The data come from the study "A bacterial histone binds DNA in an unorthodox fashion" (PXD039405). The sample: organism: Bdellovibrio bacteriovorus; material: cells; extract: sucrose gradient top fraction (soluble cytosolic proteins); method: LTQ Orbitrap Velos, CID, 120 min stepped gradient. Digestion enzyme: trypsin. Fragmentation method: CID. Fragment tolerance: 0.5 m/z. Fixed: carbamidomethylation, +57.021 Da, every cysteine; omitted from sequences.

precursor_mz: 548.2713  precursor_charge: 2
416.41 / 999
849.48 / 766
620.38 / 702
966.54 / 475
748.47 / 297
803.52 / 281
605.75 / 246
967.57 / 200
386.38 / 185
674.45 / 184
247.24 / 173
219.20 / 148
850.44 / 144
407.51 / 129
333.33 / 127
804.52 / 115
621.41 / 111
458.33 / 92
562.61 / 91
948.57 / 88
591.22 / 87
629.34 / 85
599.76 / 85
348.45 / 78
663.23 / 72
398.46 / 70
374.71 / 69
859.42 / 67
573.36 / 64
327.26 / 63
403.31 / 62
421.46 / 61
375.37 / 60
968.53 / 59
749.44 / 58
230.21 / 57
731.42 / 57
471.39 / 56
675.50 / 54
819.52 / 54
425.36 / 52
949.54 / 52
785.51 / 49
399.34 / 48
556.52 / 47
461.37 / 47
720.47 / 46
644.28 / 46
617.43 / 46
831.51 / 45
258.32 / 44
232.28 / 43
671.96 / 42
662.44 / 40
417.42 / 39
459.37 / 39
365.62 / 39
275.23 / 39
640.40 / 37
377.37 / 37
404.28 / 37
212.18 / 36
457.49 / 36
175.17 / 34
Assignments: 175.17 y1 +R | 232.28 y2 +G | 333.33 y3 +T | 620.38 y6 +DAT | 748.47 y7 +Q | 849.48 y8 +T | 425.36 y8^2 | 247.24 b2 +VF | 591.22 b5 +TQD | 662.44 b6 +A | 731.42 y7-NH3 | 831.51 y8-H2O | 458.33 b4-H2O | 573.36 b5-H2O | 219.20 a2 | 416.41 y8-H2O^2 or y4-H2O | 621.41 y6 13C | 749.44 y7 13C | 850.44 y8 13C
Match: VFTQDATTGR (prob. 0.90)
Mods: none
Calculated monoisotopic mass: 1094.5356 Da
Error: -6.9 ppm
Backbone bonds with an ion: 8 of 9
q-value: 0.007
Protein match: Acetyl-CoA carboxylase biotin carboxyl carrier protein subunit (B9G79_01635, A0A1Z3N4F3)
Protein's organism: Bdellovibrio bacteriovorus
Order not shown by the fragments: V1-F2